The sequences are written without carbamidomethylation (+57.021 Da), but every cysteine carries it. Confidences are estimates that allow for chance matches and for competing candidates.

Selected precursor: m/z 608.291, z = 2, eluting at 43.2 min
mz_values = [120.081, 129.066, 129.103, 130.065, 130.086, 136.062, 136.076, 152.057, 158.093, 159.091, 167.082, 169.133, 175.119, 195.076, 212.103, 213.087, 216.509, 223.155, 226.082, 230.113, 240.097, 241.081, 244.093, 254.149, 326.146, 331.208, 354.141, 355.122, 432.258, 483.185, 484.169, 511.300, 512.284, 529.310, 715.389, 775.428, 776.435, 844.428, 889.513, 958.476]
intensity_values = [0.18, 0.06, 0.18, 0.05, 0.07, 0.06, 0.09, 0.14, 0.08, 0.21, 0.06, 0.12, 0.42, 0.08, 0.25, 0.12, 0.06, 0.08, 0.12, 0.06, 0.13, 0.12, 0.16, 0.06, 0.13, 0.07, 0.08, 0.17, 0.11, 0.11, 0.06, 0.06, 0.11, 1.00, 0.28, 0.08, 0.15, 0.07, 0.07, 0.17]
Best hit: QENEWPTGVR
ID confidence: high, 99%
Molecular formula: C52H78N16O18 | Calculated monoisotopic mass: 1214.5680 Da | From protein: Signal peptidase I (lepB, B4F048) | Residues: 306-315 | Taxon: Proteus mirabilis | Precursor neutral mass: 1214.567 Da
Fragment matches: 175.119 = y1 | 331.208 = y3 | 432.258 = y4 | 529.310 = y5 | 715.389 = y6 | 844.428 = y7 | 958.476 = y8 | 158.093 = y1-NH3 | 511.300 = y5-H2O | 512.284 = y5-NH3 | 240.097 = b2-H2O | 241.081 = b2-NH3 | 354.141 = b3-H2O | 355.122 = b3-NH3 | 483.185 = b4-H2O | 484.169 = b4-NH3 | 230.113 = a2 | 226.082 = int. EN-H2O | 244.093 = int. EN | 159.091 = immonium W

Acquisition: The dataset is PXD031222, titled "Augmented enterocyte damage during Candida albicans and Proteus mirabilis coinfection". Species in the dataset: Candida albicans and Proteus mirabilis HI4320. Experimental condition: strain: HI4320; medium: KBM cell culture medium; treatment: none (unconditioned medium); time: 5 h. The protease here was trypsin. Analysis was carried out on Q Exactive HF.